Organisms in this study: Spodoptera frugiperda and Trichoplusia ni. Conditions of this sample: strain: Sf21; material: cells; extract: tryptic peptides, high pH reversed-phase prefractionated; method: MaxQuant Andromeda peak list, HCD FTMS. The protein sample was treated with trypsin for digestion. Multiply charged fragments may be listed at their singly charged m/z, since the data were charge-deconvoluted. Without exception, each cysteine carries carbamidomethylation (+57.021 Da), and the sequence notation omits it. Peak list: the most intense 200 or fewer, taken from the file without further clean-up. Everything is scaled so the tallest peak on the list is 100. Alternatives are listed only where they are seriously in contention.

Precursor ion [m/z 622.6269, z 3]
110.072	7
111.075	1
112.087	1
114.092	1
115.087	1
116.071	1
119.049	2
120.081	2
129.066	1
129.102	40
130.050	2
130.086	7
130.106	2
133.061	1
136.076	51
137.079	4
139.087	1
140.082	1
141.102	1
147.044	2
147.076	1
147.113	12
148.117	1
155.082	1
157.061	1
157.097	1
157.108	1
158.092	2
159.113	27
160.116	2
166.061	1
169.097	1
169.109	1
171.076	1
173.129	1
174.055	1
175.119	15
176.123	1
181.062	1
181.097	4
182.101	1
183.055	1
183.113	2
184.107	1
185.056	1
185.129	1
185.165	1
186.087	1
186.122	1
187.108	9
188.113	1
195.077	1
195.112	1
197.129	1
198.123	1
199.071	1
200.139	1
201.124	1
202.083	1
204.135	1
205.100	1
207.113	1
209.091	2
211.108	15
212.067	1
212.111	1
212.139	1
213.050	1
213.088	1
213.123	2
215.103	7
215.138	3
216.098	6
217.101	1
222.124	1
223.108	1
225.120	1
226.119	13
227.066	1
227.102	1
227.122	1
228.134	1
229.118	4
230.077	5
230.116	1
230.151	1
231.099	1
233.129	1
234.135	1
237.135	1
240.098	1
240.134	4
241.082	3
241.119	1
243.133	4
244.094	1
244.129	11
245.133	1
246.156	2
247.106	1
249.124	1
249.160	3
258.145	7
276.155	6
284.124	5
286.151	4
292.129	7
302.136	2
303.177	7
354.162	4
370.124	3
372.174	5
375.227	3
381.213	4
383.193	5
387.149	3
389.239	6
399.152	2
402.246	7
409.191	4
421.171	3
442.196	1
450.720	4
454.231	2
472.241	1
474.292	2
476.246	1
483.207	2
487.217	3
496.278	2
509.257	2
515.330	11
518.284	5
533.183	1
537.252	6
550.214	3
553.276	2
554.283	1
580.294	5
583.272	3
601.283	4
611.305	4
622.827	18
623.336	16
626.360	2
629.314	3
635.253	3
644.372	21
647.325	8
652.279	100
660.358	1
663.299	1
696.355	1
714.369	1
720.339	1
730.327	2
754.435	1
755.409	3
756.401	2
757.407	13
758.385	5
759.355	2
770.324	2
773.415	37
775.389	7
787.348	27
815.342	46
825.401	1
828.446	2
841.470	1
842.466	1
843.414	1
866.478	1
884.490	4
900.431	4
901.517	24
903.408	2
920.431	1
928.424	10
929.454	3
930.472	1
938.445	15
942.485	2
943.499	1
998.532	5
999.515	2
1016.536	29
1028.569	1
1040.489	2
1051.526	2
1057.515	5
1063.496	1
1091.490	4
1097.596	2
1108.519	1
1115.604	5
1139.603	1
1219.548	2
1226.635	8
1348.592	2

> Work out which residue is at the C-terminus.
K, lysine.

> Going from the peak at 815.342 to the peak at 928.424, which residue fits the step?
The residue matching the gap of 113.082 is leucine or isoleucine (L/I), residue mass 113.084.

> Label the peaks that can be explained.
b5 652.279, Y immonium 136.076, b6 815.342, y1-H2O 129.102, b12-NH3++ 787.348, y7 938.445, y1 147.113, b7 928.424, y5 647.325, y2-H2O 258.145, int(YQ) 292.129, y1-NH3 130.086, H immonium 110.072, y6 775.389, b4 537.252, y3 389.239, y2 276.155, int(DQ-CO) 216.098, int(EEL) 372.174, y4 518.284, int(EL) 243.133, b8 1091.490, a7 900.431, Y immonium iso1 137.079, b3 409.191, int(YQEE) 550.214, int(QEE) 387.149, int(YQE) 421.171, b5-NH3 635.253, y5-H2O 629.314, int(EL-CO) 215.138, y8 1051.526, y1-H2O iso1 130.106, a4 509.257, b9 1219.548, b10 1348.592, b3++ 205.100, a8 1063.496, y11-H2O++ 720.339, int(DQ-CO) iso1 217.101, R-NH3 immonium 112.087, y1 iso1 148.117, y7-H2O 920.431, int(DQ) 244.094, H immonium iso1 111.075

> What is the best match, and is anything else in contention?
HRDQDYIYQEELEK, confident

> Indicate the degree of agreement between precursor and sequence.
From the calculated m/z, 622.6270, an error of -0.2 ppm follows.

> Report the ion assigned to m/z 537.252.
The identity of the m/z 537.252 peak is b4: the first 4 residues (HRDQ), charge 1+.

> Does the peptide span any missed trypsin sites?
1, on the C-terminal side of R2.